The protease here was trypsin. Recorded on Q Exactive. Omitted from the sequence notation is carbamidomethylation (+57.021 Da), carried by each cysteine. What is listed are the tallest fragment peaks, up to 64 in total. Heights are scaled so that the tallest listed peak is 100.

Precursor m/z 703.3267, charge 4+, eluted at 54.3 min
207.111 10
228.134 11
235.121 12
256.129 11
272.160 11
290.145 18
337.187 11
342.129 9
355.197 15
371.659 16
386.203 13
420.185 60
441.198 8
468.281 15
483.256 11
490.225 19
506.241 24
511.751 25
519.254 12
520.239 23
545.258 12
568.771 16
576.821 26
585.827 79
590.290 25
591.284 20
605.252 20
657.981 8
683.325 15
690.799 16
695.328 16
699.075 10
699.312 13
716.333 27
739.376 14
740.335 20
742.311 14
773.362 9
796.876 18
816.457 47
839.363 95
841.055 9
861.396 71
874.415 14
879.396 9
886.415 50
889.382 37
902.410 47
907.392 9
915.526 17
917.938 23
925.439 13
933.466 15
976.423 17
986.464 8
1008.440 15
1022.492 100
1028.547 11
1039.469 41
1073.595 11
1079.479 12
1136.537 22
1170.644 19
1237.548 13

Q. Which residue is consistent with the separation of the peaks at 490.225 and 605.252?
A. The gap is 115.027, which matches aspartate (D), residue mass 115.027.

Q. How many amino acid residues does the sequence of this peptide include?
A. Peptide length = 23 residues.

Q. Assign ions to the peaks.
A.
290.145	y2
342.129	int(PED)
371.659	y6 2+
420.185	y7 2+
441.198	int(PEDV)
490.225	y4
520.239	b8 2+
545.258	y9 2+
591.284	y15 3+
605.252	y5
657.981	b16 3+
683.325	int(PEDVLE)
690.799	b11 2+
699.075	prec-NH3 4+
716.333	b6
740.335	b12 2+
742.311	y6
773.362	y13 2+
796.876	b13 2+
839.363	y7
841.055	b21 3+
861.396	b14 2+
874.415	a7
879.396	b22 3+
886.415	y15 2+
902.410	b7
917.938	b15 2+
976.423	y8
986.464	b16 2+
1039.469	b8

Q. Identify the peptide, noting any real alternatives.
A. RTENSQWHPEDVLEIHPHDAEDR
Estimated confidence: almost certain, 99%
Likely also present: YAPGTVIIATNER, charge 2, m/z 702.88; its peaks: y4 519.254, y5 590.290, y7 816.457, y8 915.526, y10 1073.595, y11 1170.644